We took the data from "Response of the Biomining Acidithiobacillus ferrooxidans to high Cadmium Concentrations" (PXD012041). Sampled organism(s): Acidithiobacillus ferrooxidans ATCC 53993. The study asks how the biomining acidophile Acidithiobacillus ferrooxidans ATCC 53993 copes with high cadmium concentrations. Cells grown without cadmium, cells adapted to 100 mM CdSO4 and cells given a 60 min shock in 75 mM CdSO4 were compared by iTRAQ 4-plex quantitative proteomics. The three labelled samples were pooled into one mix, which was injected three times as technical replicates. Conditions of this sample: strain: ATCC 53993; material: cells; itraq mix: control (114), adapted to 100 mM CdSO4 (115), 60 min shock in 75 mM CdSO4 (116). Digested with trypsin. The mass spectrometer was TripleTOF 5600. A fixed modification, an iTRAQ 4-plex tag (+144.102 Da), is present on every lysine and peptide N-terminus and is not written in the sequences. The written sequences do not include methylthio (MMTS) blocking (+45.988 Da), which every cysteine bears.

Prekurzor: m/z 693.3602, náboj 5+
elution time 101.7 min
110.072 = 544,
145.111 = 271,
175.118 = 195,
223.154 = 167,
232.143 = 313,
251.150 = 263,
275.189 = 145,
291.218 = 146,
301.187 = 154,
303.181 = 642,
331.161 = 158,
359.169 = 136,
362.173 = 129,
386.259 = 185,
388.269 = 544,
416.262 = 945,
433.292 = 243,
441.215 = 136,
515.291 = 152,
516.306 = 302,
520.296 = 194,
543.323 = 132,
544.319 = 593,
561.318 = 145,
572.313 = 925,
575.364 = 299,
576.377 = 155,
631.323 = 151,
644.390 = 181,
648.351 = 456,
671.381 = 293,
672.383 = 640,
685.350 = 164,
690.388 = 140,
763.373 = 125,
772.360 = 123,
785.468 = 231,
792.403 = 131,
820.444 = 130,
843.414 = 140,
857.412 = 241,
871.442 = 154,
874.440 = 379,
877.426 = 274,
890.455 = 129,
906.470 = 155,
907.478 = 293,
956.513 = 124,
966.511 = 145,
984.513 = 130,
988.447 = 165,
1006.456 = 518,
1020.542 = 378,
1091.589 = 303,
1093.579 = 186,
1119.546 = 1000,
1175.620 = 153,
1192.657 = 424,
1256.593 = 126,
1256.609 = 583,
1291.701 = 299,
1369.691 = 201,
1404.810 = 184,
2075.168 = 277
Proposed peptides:
1. SALQQSDVLVSDRNPTTHLHLENDQMTLR (confidence 99%)
PTMs: only the fixed ones
Chemical formula: C142[13C]3H240N45[15N]O50S
Theoretical neutral mass: 3461.7443 Da
Error: +5.9 ppm
Explained intensity: 57%
Bond coverage: 15 of 28
Precursor neutral mass: 3461.765 Da
Fragment matches:
175.12  y1
520.30  y4
648.35  y5
763.37  y6
877.43  y7
1006.46  y8
1119.55  y9
1256.61  y10
1369.69  y11
685.35  y11²⁺
232.14  b1
303.18  b2
416.26  b3
544.32  b4
672.38  b5
874.44  b7
631.32  y5-NH3
988.45  y8-H2O
857.41  b7-NH3
820.44  b14-H2O²⁺
275.19  a2
388.27  a3
644.39  a5
223.15  int. HL-CO
251.15  int. HL
359.17  int. SDR
110.07  immonium H
145.11  whole tag